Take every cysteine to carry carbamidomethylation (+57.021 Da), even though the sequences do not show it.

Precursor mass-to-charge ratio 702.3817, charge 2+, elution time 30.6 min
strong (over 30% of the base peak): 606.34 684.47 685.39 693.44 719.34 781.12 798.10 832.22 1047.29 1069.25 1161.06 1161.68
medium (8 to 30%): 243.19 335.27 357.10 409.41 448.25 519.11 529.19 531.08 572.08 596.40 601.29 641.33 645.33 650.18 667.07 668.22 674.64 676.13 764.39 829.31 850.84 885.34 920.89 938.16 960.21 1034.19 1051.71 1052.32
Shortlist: {"NQNSQLLSALSTK": "almost certain"}
PTMs: none | Formula: C58H102N18O22 | Theoretical neutral mass: 1402.7416 Da | Intensity explained: 58% | Source protein: Acyl-CoA hydrolase (C8U37_103105, A0A2T5IPK1) | Organism: Trichococcus patagoniensis
Assigned peaks: 243.19 (b2), 335.27 (y3), 357.10 (b3), 448.25 (y4), 519.11 (y5), 572.08 (b5), 606.34 (y6), 645.33 (y12²⁺), 667.07 (b6-H2O), 668.22 (b6-NH3), 693.44 (precursor-H2O²⁺), 719.34 (y7), 798.10 (b7), 832.22 (y8), 885.34 (b8), 960.21 (y9), 1047.29 (y10), 1052.32 (b10-NH3), 1069.25 (b10), 1161.68 (y11)

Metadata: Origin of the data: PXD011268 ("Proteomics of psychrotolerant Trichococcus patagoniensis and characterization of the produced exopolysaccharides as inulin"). Sample source (organism): Trichococcus patagoniensis. Sample conditions: strain: DSM 18806T; material: cells; treatment: growth at 0 °C; extract: French press lysate, in-gel tryptic digest; fraction: gel slice d. The proteins had been digested by trypsin. The spectra come from LTQ Orbitrap, and fragmentation was by CID. Fragment tolerance: 0.5 m/z.